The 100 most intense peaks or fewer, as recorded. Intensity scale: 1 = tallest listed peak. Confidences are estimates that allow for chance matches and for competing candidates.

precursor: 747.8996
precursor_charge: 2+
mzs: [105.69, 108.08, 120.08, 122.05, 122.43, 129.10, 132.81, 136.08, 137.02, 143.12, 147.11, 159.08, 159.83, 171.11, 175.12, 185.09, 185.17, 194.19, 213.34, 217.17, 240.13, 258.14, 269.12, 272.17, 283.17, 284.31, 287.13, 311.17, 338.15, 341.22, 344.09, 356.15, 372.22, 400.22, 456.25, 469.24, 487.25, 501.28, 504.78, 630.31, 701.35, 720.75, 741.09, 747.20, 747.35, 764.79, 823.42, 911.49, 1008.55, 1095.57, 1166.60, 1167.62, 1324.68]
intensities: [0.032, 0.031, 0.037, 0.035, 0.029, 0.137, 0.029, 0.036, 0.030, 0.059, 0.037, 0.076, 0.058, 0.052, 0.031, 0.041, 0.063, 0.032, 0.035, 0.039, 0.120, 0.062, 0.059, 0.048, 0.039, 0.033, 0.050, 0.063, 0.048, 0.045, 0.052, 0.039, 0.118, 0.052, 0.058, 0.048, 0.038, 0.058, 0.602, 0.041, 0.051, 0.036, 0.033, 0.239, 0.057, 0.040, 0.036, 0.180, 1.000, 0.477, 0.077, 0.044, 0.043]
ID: GLSAASPPLAETGAPR (0.99)
Modified residues: none; Chemical formula: C64H107N19O22; Precursor error: +0.6 ppm; Explained intensity: 68%; Backbone bonds with an ion: 11 of 15; Taxon: Homo sapiens; Order not shown by the fragments: G1-L2, P8-L9, A10-E11, G13-A14
Fragment ions:
y1	175.12
y2	272.17
y5	501.28
y7	701.35
y9	911.49
y9^2	456.25
y10	1008.55
y10^2	504.78
y12	1166.60
y14	1324.68
b2	171.11
b3	258.14
b5	400.22
b6	487.25
b12	1095.57
b3-18	240.13
b4-18	311.17
b6-18	469.24
a2	143.12
a5	372.22
internal SA	159.08
internal SP	185.09

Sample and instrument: The sample comes from Homo sapiens. Sample details: material: cerebrospinal fluid. The digest was prepared with trypsin. Instrument for these spectra: Q Exactive. Fragment m/z values are singly charged equivalents where a charge could be assigned, and as recorded otherwise.